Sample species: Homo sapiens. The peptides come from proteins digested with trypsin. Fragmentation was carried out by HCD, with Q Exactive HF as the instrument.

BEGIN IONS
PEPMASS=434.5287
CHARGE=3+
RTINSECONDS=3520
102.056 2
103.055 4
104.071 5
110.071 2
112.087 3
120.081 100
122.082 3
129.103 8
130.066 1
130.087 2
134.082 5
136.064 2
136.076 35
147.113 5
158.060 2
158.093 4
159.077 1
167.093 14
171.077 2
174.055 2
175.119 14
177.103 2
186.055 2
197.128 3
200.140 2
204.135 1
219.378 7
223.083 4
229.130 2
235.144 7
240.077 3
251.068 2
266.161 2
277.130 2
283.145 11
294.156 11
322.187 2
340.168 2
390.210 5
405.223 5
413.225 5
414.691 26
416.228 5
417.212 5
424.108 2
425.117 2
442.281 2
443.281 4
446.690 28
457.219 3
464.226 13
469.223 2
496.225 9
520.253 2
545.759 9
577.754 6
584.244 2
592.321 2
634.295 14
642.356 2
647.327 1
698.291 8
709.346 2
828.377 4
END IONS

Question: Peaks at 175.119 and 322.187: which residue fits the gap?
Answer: The gap amounts to 147.068; the matching residue is phenylalanine (F) at residue mass 147.068.

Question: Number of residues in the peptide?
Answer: It has 9 residues.

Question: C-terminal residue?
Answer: Arginine, written R.

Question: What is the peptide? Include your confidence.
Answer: FYVH[Carbamidomethyl]NDM[Oxidation]FR
ID confidence: 90%

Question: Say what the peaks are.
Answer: 175.119 is y1; 322.187 is y2; 469.223 is y3; 584.244 is y4; 698.291 is y5; 446.690 is y6++; 496.225 is y7++; 577.754 is y8++; 158.093 is y1-NH3; 405.223 is y3-CH4SO; 520.253 is y4-CH4SO; 634.295 is y5-CH4SO; 828.377 is y6-CH4SO; 414.691 is y6-CH4SO++; 464.226 is y7-CH4SO++; 545.759 is y8-CH4SO++; 283.145 is a2; 266.161 is internal VH[Carbamidomethyl]-CO; 294.156 is internal VH[Carbamidomethyl]; 457.219 is internal YVH[Carbamidomethyl]; 110.071 is immonium H; 112.087 is immonium R-NH3; 120.081 is immonium F; 136.076 is immonium Y

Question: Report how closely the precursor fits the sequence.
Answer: Since the calculated m/z is 434.5292, the error works out to -1.2 ppm.